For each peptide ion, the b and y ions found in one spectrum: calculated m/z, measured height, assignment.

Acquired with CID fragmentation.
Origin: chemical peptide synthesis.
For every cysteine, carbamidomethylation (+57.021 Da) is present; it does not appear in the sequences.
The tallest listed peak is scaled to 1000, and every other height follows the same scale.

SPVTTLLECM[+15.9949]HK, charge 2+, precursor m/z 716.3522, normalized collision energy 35
mz 833.364; intensity 1000; ann y6 / mz 946.448; intensity 478; ann y7 / mz 1047.496; intensity 435; ann y8 /
mz 1148.533; intensity 413; ann b10 / mz 591.238; intensity 391; ann y4 / mz 574.776; intensity 326; ann y9++ /
mz 624.310; intensity 283; ann y10++ / mz 599.340; intensity 261; ann b6 / mz 672.836; intensity 239; ann y11++ /
mz 1285.592; intensity 174; ann b11 / mz 284.160; intensity 152; ann b3 / mz 841.467; intensity 152; ann b8 /
mz 385.208; intensity 130; ann b4 / mz 643.299; intensity 130; ann b11++ / mz 473.728; intensity 109; ann y7++ /
mz 486.256; intensity 109; ann b5 / mz 431.207; intensity 87; ann y3 / mz 1247.612; intensity 87; ann y10 /
mz 524.252; intensity 65; ann y8++ / mz 720.280; intensity 43; ann y5 / mz 1001.497; intensity 43; ann b9

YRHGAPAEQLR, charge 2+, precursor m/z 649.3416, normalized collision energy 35
mz 978.512; intensity 1000; ann y9 / mz 713.394; intensity 380; ann y6 / mz 841.453; intensity 380; ann y8 /
mz 882.422; intensity 360; ann b8 / mz 320.172; intensity 320; ann b2 / mz 489.759; intensity 260; ann y9++ /
mz 416.262; intensity 250; ann y3 / mz 585.289; intensity 240; ann b5 / mz 505.744; intensity 210; ann b9++ /
mz 1123.564; intensity 160; ann b10 / mz 567.810; intensity 150; ann y10++ / mz 784.431; intensity 110; ann y7 /
mz 616.341; intensity 90; ann y5 / mz 1010.480; intensity 80; ann b9 / mz 562.286; intensity 70; ann b10++ /
mz 753.379; intensity 60; ann b7 / mz 457.231; intensity 40; ann b3 / mz 514.252; intensity 30; ann b4 /
mz 545.304; intensity 30; ann y4 / mz 377.193; intensity 20; ann b7++ / mz 441.714; intensity 20; ann b8++ /
mz 288.203; intensity 10; ann y2

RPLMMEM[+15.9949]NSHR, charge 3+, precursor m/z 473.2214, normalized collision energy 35
mz 460.689; intensity 1000; ann y7++ / mz 513.253; intensity 696; ann y4 / mz 498.286; intensity 609; ann b4 /
mz 631.278; intensity 478; ann y10++ / mz 629.326; intensity 391; ann b5 / mz 758.369; intensity 391; ann b6 /
mz 367.245; intensity 348; ann b3 / mz 395.169; intensity 348; ann y6++ / mz 453.206; intensity 348; ann b7++ /
mz 330.648; intensity 304; ann y5++ / mz 379.688; intensity 304; ann b6++ / mz 399.210; intensity 304; ann y3 /
mz 660.288; intensity 304; ann y5 / mz 175.119; intensity 261; ann y1 / mz 622.273; intensity 261; ann b10++ /
mz 312.178; intensity 217; ann y2 / mz 582.752; intensity 174; ann y9++ / mz 789.331; intensity 174; ann y6 /
mz 315.167; intensity 130; ann b5++ / mz 553.743; intensity 130; ann b9++ / mz 254.161; intensity 87; ann b2 /
mz 257.130; intensity 87; ann y4++ / mz 510.227; intensity 87; ann b8++ / mz 526.210; intensity 87; ann y8++ /
mz 200.109; intensity 43; ann y3++ / mz 905.404; intensity 43; ann b7

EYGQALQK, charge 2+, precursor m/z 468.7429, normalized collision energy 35
mz 459.293; intensity 1000; ann y4 / mz 644.373; intensity 210; ann y6 / mz 275.171; intensity 130; ann y2 /
mz 147.113; intensity 50; ann y1 / mz 388.255; intensity 50; ann y3 / mz 322.690; intensity 40; ann y6++ /
mz 293.113; intensity 20; ann b2

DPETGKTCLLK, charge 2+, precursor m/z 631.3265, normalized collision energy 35
mz 573.813; intensity 1000; ann y10++ / mz 920.523; intensity 60; ann y8 / mz 819.476; intensity 40; ann y7 /
mz 525.287; intensity 30; ann y9++ / mz 460.765; intensity 20; ann y8++ / mz 1115.540; intensity 20; ann b10 /
mz 342.130; intensity 10; ann b3 / mz 1002.456; intensity 10; ann b9

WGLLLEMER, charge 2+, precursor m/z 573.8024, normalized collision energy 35
mz 677.329; intensity 1000; ann y5 / mz 564.245; intensity 760; ann y4 / mz 790.413; intensity 760; ann y6 /
mz 357.192; intensity 440; ann b3 / mz 470.276; intensity 340; ann b4 / mz 244.108; intensity 320; ann b2 /
mz 903.497; intensity 270; ann y7 / mz 435.202; intensity 260; ann y3 / mz 583.360; intensity 160; ann b5 /
mz 960.518; intensity 160; ann y8 / mz 712.403; intensity 90; ann b6 / mz 304.162; intensity 80; ann y2 /
mz 175.119; intensity 40; ann y1 / mz 452.252; intensity 40; ann y7++ / mz 843.443; intensity 40; ann b7 /
mz 972.486; intensity 40; ann b8 / mz 480.763; intensity 30; ann y8++ / mz 282.626; intensity 10; ann y4++